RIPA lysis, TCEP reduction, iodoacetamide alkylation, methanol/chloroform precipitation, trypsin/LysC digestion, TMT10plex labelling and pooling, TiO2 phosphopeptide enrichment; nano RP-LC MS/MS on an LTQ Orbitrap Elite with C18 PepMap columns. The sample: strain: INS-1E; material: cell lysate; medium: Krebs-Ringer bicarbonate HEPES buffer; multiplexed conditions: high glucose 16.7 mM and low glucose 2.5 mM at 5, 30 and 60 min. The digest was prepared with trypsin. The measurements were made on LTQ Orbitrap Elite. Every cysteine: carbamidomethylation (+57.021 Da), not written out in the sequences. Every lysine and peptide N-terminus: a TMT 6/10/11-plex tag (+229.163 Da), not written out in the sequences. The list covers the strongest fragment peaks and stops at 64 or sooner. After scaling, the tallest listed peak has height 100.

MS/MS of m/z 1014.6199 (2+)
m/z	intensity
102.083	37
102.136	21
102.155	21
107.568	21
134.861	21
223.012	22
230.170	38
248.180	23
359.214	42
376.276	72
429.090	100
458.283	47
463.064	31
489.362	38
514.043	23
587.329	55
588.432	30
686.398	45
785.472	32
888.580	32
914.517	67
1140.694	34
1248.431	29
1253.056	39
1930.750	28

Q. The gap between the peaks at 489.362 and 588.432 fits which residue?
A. Difference 99.070, in line with valine (V) (residue mass 99.068).

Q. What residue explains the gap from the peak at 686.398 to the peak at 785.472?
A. Observed difference: 99.074. Matching residue: valine (V). Residue mass: 99.068.

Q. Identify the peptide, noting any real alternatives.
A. EVEVVEIIQATVIK (0.99)

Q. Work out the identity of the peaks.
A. {"y1": 376.276, "y2": 489.362, "y3": 588.432, "y6": 888.580, "b1": 359.214, "b2": 458.283, "b3": 587.329, "b4": 686.398, "b5": 785.472, "b6": 914.517, "b8": 1140.694, "tag ion": 230.170}

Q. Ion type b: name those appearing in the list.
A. b1, b2, b3, b4, b5, b6 and b8.

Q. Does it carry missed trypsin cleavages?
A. Missed sites: 0.